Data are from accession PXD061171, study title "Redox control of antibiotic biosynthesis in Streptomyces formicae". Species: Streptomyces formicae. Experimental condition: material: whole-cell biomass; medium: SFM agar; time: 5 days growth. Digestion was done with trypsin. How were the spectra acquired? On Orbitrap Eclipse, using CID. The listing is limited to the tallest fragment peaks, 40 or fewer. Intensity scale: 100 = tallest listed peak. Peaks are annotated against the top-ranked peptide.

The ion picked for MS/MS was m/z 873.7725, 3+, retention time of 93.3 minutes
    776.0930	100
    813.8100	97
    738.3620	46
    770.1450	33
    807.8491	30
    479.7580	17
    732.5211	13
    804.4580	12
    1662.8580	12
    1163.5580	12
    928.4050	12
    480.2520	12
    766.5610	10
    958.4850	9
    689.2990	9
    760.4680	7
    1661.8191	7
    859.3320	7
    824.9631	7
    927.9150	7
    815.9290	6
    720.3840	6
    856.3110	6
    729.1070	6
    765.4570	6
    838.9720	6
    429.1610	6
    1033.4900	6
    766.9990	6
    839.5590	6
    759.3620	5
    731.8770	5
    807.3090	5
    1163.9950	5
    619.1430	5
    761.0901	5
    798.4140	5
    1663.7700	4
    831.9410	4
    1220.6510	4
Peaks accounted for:
ion	m/z
y6	765.4570
y14	1661.8191
b4	720.3840
b6	958.4850
b6 2+	479.7580
b11 2+	759.3620
b14 2+	927.9150
b6 2+ isotope	480.2520
b14 2+ isotope	928.4050
Putative IDs:
#1 (tmtpro)-QSAEHTPEAFDAEHPLFILY - 0.60
Measured neutral mass: 2618.296 Da